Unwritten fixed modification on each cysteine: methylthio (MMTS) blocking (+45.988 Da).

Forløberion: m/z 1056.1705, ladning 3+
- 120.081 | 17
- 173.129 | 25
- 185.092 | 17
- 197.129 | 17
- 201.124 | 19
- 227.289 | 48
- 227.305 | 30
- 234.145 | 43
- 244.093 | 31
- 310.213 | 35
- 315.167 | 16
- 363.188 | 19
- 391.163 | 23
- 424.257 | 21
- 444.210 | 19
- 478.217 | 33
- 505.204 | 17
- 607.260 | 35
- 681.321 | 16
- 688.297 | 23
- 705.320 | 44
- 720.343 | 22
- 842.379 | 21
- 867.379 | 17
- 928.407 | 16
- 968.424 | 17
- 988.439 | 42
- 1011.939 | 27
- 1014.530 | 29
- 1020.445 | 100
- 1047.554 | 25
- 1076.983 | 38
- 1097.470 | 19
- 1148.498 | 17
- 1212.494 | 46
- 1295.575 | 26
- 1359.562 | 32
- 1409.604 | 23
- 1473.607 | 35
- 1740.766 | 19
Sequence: TVNEFNPVIIPSN(deam)GPLNFDETM(ox)IEDESK
Conf.: 80%
Annotated peaks:
  234.145 y2+
  363.188 y3+
  478.217 y4+
  607.260 y5+
  720.343 y6+
  867.379 y7+
  968.424 y8+
  1097.470 y9+
  1212.494 y10+
  1359.562 y11+
  1473.607 y12+
  842.379 y14++
  1740.766 y15+
  928.407 y16++
  1020.445 y18++
  1076.983 y19++
  201.124 b2+
  315.167 b3+
  444.210 b4+
  705.320 b6+
  1014.530 b9+
  1148.498 y10-CH4SO+
  1295.575 y11-CH4SO+
  1409.604 y12-CH4SO+
  988.439 y18-CH4SO++
  1011.939 y18-NH3++
  688.297 b6-NH3+
  173.129 a2+
  185.092 internal PS
  197.129 internal PV
  244.093 internal NE
  310.213 internal PVI
  391.163 internal NEF
  424.257 internal NPVI
  505.204 internal NEFN
  120.081 immonium F

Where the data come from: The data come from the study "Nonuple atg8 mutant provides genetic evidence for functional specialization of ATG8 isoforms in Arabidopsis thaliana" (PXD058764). Sample origin: Arabidopsis thaliana. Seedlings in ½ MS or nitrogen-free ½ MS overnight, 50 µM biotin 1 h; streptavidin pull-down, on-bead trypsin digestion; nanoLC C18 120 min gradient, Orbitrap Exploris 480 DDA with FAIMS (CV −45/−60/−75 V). Recorded for this sample: strain: Col-0; material: seedlings, 7-day-old; extract: streptavidin pull-down of biotinylated proteins, on-bead trypsin digest. Proteins were digested with trypsin. Instrument: Orbitrap Exploris 480, HCD.